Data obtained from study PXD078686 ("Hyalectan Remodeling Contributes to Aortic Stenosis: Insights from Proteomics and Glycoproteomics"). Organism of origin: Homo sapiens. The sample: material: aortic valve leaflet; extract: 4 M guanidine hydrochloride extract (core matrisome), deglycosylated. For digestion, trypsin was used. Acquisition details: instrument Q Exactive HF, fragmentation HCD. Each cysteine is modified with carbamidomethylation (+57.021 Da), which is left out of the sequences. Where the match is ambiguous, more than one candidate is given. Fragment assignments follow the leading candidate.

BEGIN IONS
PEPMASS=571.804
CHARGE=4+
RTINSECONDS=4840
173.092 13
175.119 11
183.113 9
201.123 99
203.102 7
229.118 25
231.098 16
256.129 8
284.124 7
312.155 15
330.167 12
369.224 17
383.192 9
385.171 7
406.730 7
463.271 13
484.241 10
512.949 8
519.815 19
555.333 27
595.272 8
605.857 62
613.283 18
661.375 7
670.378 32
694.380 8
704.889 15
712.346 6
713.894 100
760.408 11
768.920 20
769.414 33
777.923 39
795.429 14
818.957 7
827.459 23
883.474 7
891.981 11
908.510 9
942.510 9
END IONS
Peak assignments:
| m/z | ion |
|---|---|
| 173.092 | int TA |
| 175.119 | y1 |
| 201.123 | a2 |
| 203.102 | int TE-CO |
| 229.118 | b2 |
| 231.098 | int TE |
| 312.155 | b3-H2O |
| 330.167 | b3 |
| 369.224 | y3 |
| 383.192 | b4-H2O |
| 406.730 | y6(2+) |
| 463.271 | y7(2+) |
| 484.241 | b5-H2O |
| 519.815 | y8(2+) |
| 555.333 | y9(2+) |
| 605.857 | y10(2+) |
| 613.283 | b6-H2O |
| 661.375 | y11-H2O(2+) |
| 670.378 | y11(2+) |
| 694.380 | y5-NH3 |
| 704.889 | y12-H2O(2+) |
| 712.346 | b7-H2O |
| 713.894 | y12(2+) |
| 768.920 | y13-H2O(2+) |
| 769.414 | y13-NH3(2+) |
| 777.923 | y13(2+) |
| 795.429 | y6-NH3 |
| 827.459 | y14(2+) |
| 883.474 | y15-NH3(2+) |
| 891.981 | y15(2+) |
| 908.510 | y7-NH3 |
| 942.510 | y16(2+) |
Likeliest peptide: DLTATEVQSETALLTWRPPR
Estimated confidence: 0.99
Modified residues: none
Chemical formula: C100H162N28O33
Calculated monoisotopic mass: 2283.1859 Da
Intensity explained: 92%
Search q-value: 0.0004
Organism: Homo sapiens
Order taken from the database: D1-L2, T15-R17